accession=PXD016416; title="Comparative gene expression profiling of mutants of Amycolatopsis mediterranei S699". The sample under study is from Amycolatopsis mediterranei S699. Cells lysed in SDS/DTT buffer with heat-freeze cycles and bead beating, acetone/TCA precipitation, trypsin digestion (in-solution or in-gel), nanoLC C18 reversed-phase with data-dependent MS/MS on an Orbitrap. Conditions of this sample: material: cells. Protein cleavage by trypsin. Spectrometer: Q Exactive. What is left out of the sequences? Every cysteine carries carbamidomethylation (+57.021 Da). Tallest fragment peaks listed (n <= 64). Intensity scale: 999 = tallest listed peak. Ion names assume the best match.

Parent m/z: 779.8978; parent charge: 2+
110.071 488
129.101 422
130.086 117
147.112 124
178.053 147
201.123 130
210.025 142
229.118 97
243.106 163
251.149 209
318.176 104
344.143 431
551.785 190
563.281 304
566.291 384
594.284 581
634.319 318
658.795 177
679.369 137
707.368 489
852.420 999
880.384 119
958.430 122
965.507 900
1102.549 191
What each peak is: y1 (147.112) | y3 (318.176) | y6 (563.281) | y7 (634.319) | y9 (852.420) | y10 (965.507) | y11 (1102.549) | y11++ (551.785) | b2 (229.118) | b3 (344.143) | b5 (594.284) | b6 (707.368) | y1-H2O (129.101) | y1-NH3 (130.086) | a2 (201.123) | a5 (566.291) | int LH (251.149) | imm. H (110.071)
Rank 1: VEDLHLAFASGTGNK [0.99]
Modified residues: none
Chemical formula: C68H107N19O23
Calculated mass: 1557.7787 Da
Mass error: +1.5 ppm
Cleavages seen: 9 of 14
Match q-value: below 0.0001
Protein: Phosphoribosylformylglycinamidine synthase subunit PurL (purL, A0A9R0UED3)
Measured neutral mass: 1557.781 Da
Residues whose order the peaks leave open: V1-E2, A7-F8, S10-T12, G13-N14